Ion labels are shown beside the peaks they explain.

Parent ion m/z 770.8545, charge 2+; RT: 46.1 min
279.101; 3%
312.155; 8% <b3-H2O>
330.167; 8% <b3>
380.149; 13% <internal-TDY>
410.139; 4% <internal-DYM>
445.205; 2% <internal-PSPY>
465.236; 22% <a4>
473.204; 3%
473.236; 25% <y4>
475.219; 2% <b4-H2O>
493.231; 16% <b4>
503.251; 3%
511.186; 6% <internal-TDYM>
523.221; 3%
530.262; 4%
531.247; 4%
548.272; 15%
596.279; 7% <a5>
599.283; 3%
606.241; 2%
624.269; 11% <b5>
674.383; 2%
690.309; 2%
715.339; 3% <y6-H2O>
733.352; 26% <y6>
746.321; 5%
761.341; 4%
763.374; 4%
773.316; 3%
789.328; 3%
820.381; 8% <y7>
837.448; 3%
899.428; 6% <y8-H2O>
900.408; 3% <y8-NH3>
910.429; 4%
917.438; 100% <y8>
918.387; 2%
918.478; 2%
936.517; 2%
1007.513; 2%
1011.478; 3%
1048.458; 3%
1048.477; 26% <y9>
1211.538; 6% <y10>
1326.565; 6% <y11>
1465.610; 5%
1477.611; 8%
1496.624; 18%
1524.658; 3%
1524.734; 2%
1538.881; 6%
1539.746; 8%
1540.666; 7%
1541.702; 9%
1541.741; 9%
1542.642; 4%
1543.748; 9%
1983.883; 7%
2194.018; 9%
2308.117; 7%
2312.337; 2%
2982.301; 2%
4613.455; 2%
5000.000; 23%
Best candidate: LTDYMPSPYPNDK (99%)
Modified residues: none
Precursor mass error: +1.9 ppm
Bond coverage: 7 of 12
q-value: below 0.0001
Measured neutral mass: 1539.694 Da

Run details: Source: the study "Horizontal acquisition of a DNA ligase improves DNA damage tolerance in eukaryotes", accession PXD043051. Origin (species): Adineta vaga. Sample conditions: material: whole animal soluble protein extract. Proteolysis: trypsin. MS/MS acquired on timsTOF Pro.